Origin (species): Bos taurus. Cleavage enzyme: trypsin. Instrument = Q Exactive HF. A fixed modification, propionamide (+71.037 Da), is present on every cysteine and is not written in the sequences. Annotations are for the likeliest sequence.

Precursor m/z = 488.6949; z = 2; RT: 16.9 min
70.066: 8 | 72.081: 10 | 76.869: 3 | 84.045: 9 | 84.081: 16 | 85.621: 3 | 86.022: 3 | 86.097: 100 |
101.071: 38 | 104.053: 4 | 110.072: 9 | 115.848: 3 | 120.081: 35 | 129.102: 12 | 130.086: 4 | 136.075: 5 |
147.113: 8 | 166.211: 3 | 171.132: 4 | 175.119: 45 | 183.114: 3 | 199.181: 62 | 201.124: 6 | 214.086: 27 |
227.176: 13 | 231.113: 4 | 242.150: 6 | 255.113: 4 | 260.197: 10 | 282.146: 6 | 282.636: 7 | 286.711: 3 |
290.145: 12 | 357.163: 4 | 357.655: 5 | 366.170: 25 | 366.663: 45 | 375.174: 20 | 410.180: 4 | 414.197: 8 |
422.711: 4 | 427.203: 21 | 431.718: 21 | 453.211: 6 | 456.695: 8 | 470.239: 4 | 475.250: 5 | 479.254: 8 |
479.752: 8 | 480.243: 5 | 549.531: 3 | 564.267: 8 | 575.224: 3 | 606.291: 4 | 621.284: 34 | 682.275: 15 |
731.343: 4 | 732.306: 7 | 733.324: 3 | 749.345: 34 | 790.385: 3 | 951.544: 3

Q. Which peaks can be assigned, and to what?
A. 175.119 -> y1, 290.145 -> y2, 453.211 -> y3, 682.275 -> y5, 231.113 -> b2-64, 456.695 -> precursor-64(2+), 104.053 -> immonium M, 120.081 -> immonium F, 136.075 -> immonium Y

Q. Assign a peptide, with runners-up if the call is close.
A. FM[Oxidation]NDYDR, high

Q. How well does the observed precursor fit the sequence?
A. The computed m/z is 488.6951; the error is therefore -0.4 ppm.

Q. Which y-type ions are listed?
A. y1, y2, y3 and y5.